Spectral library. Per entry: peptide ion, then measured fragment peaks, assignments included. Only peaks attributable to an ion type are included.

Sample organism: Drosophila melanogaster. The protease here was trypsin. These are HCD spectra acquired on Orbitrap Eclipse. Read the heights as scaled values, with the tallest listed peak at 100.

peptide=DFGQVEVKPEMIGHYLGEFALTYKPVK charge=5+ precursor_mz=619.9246
169.133 | 1.9 (int. PV-CO)
186.087 | 17.6 (int. GQ)
197.128 | 2.4 (int. PV)
201.123 | 3.1 (int. VE-CO)
228.170 | 2.7 (y2-H2O)
229.118 | 5.3 (int. VE)
235.107 | 100.0 (a2)
245.092 | 2.5 (b2-H2O)
263.103 | 13.2 (b2)
285.156 | 3.3 (int. GQV)
292.166 | 2.4 (int. YK)
320.124 | 3.3 (b3)
325.224 | 2.5 (y3-H2O)
343.233 | 18.7 (y3)
368.224 | 4.7 (y6++)
405.177 | 2.0 (int. GEFA)
414.199 | 4.2 (int. GQVE)
424.765 | 7.1 (y7++)
448.182 | 3.4 (b4)
460.284 | 1.8 (y8++)
471.328 | 5.6 (y4)
533.818 | 2.4 (y9++)
589.331 | 1.9 (y10-H2O++)
626.849 | 4.9 (y11++)
634.391 | 12.0 (y5)
683.393 | 1.7 (y12++)
683.893 | 2.4 (y12++ 13C)
699.366 | 1.9 (y18+++)
717.427 | 2.9 (y6-H2O)
731.716 | 6.5 (y19+++)
735.437 | 34.5 (y6)
764.925 | 2.4 (y13++)
765.421 | 3.4 (y13++ 13C)
833.448 | 2.5 (y14++)
848.521 | 16.8 (y7)
850.452 | 2.6 (y22+++)
861.960 | 2.8 (y15++)
883.473 | 3.2 (y23+++)
883.808 | 5.7 (y23+++ 13C)
919.556 | 7.4 (y8)
942.457 | 1.7 (b17-NH3++)
1015.488 | 3.1 (b18++)
1066.621 | 2.5 (y9)
1097.071 | 8.2 (y19++)
1252.682 | 3.9 (y11)
Probability correct: 99%

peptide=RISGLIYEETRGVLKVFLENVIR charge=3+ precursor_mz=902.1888
157.108 | 9.8 (y1-H2O)
175.119 | 34.2 (y1)
185.165 | 5.6 (int. VL-CO)
213.159 | 6.4 (int. VL)
501.314 | 22.5 (y4)
527.333 | 4.1 (b5)
640.411 | 6.0 (b6)
659.858 | 18.4 (b11++)
743.437 | 4.4 (y6)
794.445 | 12.8 (b14++)
803.472 | 4.2 (b7)
813.993 | 5.4 (y14-NH3++)
822.500 | 59.6 (y14++)
858.491 | 8.8 (b15++)
887.021 | 15.9 (y15++)
887.523 | 20.2 (y15++ 13C)
890.511 | 11.5 (y7)
896.180 | 10.8 (precursor-H2O+++)
896.512 | 100.0 (precursor-NH3+++)
932.516 | 11.0 (b8)
989.570 | 6.4 (y8)
1033.567 | 6.3 (a9)
1061.561 | 44.6 (b9)
1102.625 | 21.1 (b19++)
1117.676 | 6.8 (y9)
1200.172 | 4.2 (b21-H2O++)
1209.188 | 4.8 (b21++)
1209.673 | 9.0 (y21-NH3++)
1218.185 | 11.6 (y21++)
1230.752 | 5.7 (y10)
1265.723 | 21.4 (b22++)
1274.725 | 17.3 (y22++)
1386.846 | 14.2 (y12)
Probability correct: 99%

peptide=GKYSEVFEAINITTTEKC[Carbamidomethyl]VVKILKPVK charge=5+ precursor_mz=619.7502
157.133 | 20.7 (int. AI-CO)
169.133 | 4.5 (int. PV-CO)
173.092 | 6.4 (int. EA-CO)
185.128 | 7.3 (int. AI)
186.123 | 12.5 (b2)
197.128 | 6.9 (int. PV)
200.139 | 31.7 (int. IN-CO)
201.086 | 10.1 (int. EA)
215.139 | 5.6 (int. IT)
217.082 | 5.3 (int. SE)
219.149 | 6.7 (int. VF-CO)
228.134 | 34.8 (int. IN)
247.144 | 7.1 (int. VF)
249.123 | 22.3 (int. FE-CO)
277.119 | 30.9 (int. FE)
292.166 | 12.6 (int. KY)
299.172 | 13.5 (int. AIN)
331.176 | 5.6 (b3-H2O)
343.233 | 42.1 (y3)
348.155 | 16.1 (int. FEA)
349.185 | 5.0 (b3)
380.145 | 7.5 (int. YSE)
470.725 | 5.9 (b8++)
471.329 | 12.7 (y4)
479.214 | 11.3 (int. YSEV)
537.265 | 4.9 (a5)
547.250 | 9.9 (b5-H2O)
565.261 | 35.3 (b5)
582.018 | 8.7 (y15+++)
584.413 | 7.3 (y5)
636.333 | 7.5 (a6)
646.318 | 13.7 (b6-H2O)
657.727 | 20.5 (y17+++)
658.061 | 38.1 (y17+++ 13C)
664.329 | 69.2 (b6)
695.421 | 20.1 (y18+++)
697.497 | 15.8 (y6)
719.100 | 16.9 (y19+++)
719.434 | 30.5 (y19+++ 13C)
720.950 | 5.6 (y12++)
762.114 | 11.5 (y20+++)
771.475 | 16.1 (y13++)
793.389 | 6.9 (b7-H2O)
811.137 | 9.6 (y21+++)
811.397 | 27.2 (b7)
821.998 | 33.2 (y14++)
825.590 | 15.4 (y7)
863.516 | 6.7 (y15-H2O++)
864.014 | 11.0 (y15-NH3++)
872.522 | 100.0 (y15++)
924.661 | 5.8 (y8)
929.065 | 26.8 (y16++)
940.440 | 15.6 (b8)
977.576 | 9.3 (y17-NH3++)
986.085 | 42.9 (y17++)
1011.477 | 23.5 (b9)
1042.624 | 8.3 (y18++)
1078.146 | 11.3 (y19++)
1183.758 | 11.6 (y10)
Probability correct: 99%

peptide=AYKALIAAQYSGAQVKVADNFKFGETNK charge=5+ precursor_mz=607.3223
157.134 | 7.9 (int. AL-CO)
185.128 | 12.9 (int. AL)
200.103 | 35.0 (int. AQ)
200.139 | 8.7 (int. KA)
207.113 | 20.2 (a2)
216.098 | 12.8 (int. TN)
223.108 | 18.1 (int. YS-CO)
228.134 | 10.1 (int. QV)
235.108 | 7.9 (b2)
251.103 | 10.7 (int. YS)
257.125 | 14.3 (int. GAQ)
261.156 | 16.0 (y2)
271.141 | 10.0 (int. AAQ)
298.213 | 10.1 (int. ALI)
313.224 | 9.6 (int. KAL)
344.157 | 19.0 (int. SGAQ)
362.204 | 20.0 (y3)
366.227 | 7.7 (b7++)
369.250 | 12.2 (int. ALIA)
412.220 | 8.6 (y7++)
416.230 | 11.5 (b4-H2O)
426.308 | 16.7 (int. KALI)
434.240 | 29.8 (b4)
485.753 | 9.0 (y8++)
519.330 | 8.9 (a5)
542.775 | 22.3 (y9++)
547.324 | 71.4 (b5)
548.268 | 40.9 (y5)
618.320 | 27.0 (y17+++)
618.658 | 34.0 (y17+++ 13C)
632.414 | 7.8 (a6)
635.807 | 15.4 (y11++)
647.335 | 91.0 (y18+++)
660.408 | 70.5 (b6)
677.328 | 9.3 (y6-H2O)
685.341 | 19.5 (y12++)
695.336 | 100.0 (y6)
701.689 | 61.3 (y19+++)
703.450 | 8.3 (a7)
731.445 | 86.4 (b7)
740.879 | 8.3 (y13-NH3++)
749.388 | 43.8 (y13++)
798.923 | 20.7 (y14++)
802.482 | 32.8 (b8)
823.430 | 36.0 (y7)
854.440 | 18.5 (y15-NH3++)
862.950 | 14.4 (y15++)
918.471 | 11.8 (y17-NH3++)
926.981 | 28.1 (y17++)
930.540 | 22.2 (b9)
961.985 | 11.0 (y18-NH3++)
970.497 | 60.4 (y8)
1052.028 | 22.5 (y19++)
1084.542 | 16.8 (y9)
1107.544 | 8.8 (y20-NH3++)
1108.046 | 13.0 (y20-NH3++ 13C)
1199.569 | 14.6 (y10)
1270.606 | 29.7 (y11)
1352.652 | 10.0 (y12-NH3)
1369.674 | 22.5 (y12)
1497.768 | 11.8 (y13)
Probability correct: 99%